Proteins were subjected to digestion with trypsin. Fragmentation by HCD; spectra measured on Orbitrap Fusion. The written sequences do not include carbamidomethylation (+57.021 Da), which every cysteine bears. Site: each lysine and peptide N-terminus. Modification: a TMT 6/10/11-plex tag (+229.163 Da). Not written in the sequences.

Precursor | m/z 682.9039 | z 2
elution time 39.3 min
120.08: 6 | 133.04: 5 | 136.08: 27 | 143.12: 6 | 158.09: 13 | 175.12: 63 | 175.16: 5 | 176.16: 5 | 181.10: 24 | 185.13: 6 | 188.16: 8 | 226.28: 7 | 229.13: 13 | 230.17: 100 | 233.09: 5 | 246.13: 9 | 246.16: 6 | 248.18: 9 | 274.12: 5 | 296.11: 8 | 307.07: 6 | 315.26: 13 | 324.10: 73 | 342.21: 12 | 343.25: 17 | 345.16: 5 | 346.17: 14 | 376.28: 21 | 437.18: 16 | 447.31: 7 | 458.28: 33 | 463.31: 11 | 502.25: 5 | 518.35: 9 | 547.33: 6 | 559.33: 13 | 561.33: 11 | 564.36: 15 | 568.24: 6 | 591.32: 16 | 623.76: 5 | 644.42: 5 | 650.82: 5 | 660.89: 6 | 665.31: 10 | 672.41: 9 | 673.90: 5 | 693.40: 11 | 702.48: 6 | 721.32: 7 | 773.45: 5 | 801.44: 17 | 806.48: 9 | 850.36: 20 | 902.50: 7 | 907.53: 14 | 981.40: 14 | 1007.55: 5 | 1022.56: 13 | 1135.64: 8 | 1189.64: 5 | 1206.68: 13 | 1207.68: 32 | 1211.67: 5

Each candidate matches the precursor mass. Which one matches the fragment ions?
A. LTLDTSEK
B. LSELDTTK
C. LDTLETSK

It is C, LDTLETSK. Matches among the b and y ions: 6 for A, 7 for B and 12 for C.

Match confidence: very strong, 99%
Peak labels: 230.17 [whole tag], 315.26 [a1], 343.25 [b1], 376.28 [y1], 458.28 [b2], 463.31 [y2], 547.33 [y3-NH3], 559.33 [b3], 564.36 [y3], 644.42 [a4], 672.41 [b4], 673.90 [precursor-H2O²⁺], 693.40 [y4], 806.48 [y5], 902.50 [b6], 907.53 [y6], 1022.56 [y7]